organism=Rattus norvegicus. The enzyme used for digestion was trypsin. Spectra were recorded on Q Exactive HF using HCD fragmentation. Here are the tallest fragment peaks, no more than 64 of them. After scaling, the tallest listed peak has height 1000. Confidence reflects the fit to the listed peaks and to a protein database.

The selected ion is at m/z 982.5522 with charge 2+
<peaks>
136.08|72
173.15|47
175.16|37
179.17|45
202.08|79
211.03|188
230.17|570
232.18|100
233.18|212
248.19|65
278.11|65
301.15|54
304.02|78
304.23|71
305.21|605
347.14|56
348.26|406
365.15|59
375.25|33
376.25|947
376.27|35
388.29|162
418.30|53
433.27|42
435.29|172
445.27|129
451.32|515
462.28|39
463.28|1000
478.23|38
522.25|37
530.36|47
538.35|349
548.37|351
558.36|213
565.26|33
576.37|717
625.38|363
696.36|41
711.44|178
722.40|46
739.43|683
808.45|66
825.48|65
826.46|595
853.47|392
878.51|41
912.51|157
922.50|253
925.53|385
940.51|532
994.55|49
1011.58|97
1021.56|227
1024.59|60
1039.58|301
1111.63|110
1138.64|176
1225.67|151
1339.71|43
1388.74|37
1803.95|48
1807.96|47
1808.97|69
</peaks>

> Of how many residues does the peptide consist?
Residue count: 13.

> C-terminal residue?
The residue is lysine (K).

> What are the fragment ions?
* 451.32 = y1
* 538.35 = y2
* 625.38 = y3
* 826.46 = y5
* 925.53 = y6
* 1024.59 = y7
* 1111.63 = y8
* 1388.74 = y10
* 376.25 = b1
* 463.28 = b2
* 576.37 = b3
* 739.43 = b4
* 853.47 = b5
* 940.51 = b6
* 1039.58 = b7
* 1138.64 = b8
* 1225.67 = b9
* 1339.71 = b10
* 722.40 = y4-NH3
* 808.45 = y5-H2O
* 445.27 = b2-H2O
* 558.36 = b3-H2O
* 922.50 = b6-H2O
* 1021.56 = b7-H2O
* 348.26 = a1
* 435.29 = a2
* 548.37 = a3
* 711.44 = a4
* 825.48 = a5
* 912.51 = a6
* 1011.58 = a7
* 202.08 = int(NS)
* 278.11 = int(YN)
* 301.15 = int(NSV)
* 347.14 = int(YNS-H2O)
* 365.15 = int(YNS)
* 478.23 = int(SLYN)
* 136.08 = immonium Y
* 305.21 = cleaved tag

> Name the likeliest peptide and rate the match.
(tmtpro)-ASLYNSVVSNSSK(tmtpro)
Confidence: near certain
Alternative assignments: none found